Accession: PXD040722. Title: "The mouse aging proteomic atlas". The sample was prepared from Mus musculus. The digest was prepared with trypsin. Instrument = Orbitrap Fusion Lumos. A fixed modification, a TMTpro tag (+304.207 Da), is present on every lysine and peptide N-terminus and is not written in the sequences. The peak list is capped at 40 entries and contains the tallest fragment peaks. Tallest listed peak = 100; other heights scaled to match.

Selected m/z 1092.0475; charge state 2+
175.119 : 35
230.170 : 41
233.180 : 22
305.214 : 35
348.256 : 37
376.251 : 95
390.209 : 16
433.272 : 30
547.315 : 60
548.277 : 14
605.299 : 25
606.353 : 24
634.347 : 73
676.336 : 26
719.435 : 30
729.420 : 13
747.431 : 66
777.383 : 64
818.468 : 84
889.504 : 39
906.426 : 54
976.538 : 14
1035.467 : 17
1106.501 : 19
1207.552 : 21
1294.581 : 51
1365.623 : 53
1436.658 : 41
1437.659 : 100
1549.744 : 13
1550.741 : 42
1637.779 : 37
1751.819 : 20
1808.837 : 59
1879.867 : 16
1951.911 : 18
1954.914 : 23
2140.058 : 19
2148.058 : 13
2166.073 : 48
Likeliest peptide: AGNSLAASTAEETAGSAQSR 0.99
PTMs: only the fixed ones | Elemental formula: C81[13C]7H148N26[15N]2O36 | Matched intensity: 70% | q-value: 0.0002 | Source protein: Laminin subunit beta-2 (Lamb2, Q61292) | Protein's organism: Mus musculus | Measured neutral mass: 2182.080 Da | Order not fixed by the main ion series: S16-A17, Q18-S19
Peak assignments: 175.119 [y1] | 305.214 [intact tag] | 348.256 [a1] | 376.251 [b1] | 390.209 [y3] | 433.272 [b2] | 547.315 [b3] | 548.277 [y5] | 605.299 [y6] | 606.353 [a4] | 634.347 [b4] | 676.336 [y7] | 719.435 [a5] | 729.420 [b5-H2O] | 747.431 [b5] | 777.383 [y8] | 818.468 [b6] | 889.504 [b7] | 906.426 [y9] | 976.538 [b8] | 1035.467 [y10] | 1106.501 [y11] | 1207.552 [y12] | 1294.581 [y13] | 1365.623 [y14] | 1436.658 [y15] | 1549.744 [y16]